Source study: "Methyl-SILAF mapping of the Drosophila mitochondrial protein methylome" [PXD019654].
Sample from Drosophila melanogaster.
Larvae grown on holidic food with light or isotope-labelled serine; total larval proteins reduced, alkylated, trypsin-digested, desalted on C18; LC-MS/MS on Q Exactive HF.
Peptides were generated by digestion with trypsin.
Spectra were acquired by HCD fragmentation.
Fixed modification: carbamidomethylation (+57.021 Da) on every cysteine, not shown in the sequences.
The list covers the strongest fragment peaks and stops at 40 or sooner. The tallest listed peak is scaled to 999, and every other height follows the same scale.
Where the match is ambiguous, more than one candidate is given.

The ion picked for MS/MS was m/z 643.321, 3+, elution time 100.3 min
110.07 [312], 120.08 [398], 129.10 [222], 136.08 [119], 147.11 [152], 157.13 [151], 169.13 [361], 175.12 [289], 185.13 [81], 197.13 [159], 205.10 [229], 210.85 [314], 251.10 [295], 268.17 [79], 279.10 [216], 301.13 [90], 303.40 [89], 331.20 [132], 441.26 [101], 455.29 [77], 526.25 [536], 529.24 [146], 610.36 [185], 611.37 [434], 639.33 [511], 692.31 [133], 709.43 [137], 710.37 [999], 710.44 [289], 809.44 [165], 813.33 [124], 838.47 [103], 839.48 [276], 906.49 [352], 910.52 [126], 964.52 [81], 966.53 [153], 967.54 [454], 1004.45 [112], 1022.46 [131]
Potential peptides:
#1 DYLHYSKDPVAIGYMR (confidence 99%)
Modified residues: none
Molecular formula: C88H130N22O25S
Theoretical neutral mass: 1926.9298 Da
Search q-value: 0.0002
Observed mass: 1926.941 Da
Order not fixed by the main ion series: D1-Y2, L3-H4, S6-D8, G13-M15
Matched peaks:
110.07 [312] imm H, 120.08 [398] ?, 129.10 [222] ?, 136.08 [119] imm Y, 147.11 [152] ?, 157.13 [151] int(AI-CO), 169.13 [361] int(PV-CO), 175.12 [289] y1, 185.13 [81] int(AI), 197.13 [159] int(PV), 205.10 [229] ?, 210.85 [314] ?, 251.10 [295] a2, 268.17 [79] int(PVA), 279.10 [216] b2, 301.13 [90] int(HY), 303.40 [89] ?, 331.20 [132] ?, 441.26 [101] ?, 455.29 [77] ?, 526.25 [536] y4, 529.24 [146] b4, 610.36 [185] ?, 611.37 [434] ?, 639.33 [511] y5, 692.31 [133] b5, 709.43 [137] ?, 710.37 [999] y6, 710.44 [289] ?, 809.44 [165] y7, 813.33 [124] ?, 838.47 [103] ?, 839.48 [276] ?, 906.49 [352] y8, 910.52 [126] ?, 964.52 [81] ?, 966.53 [153] ?, 967.54 [454] ?, 1004.45 [112] b8-H2O, 1022.46 [131] b8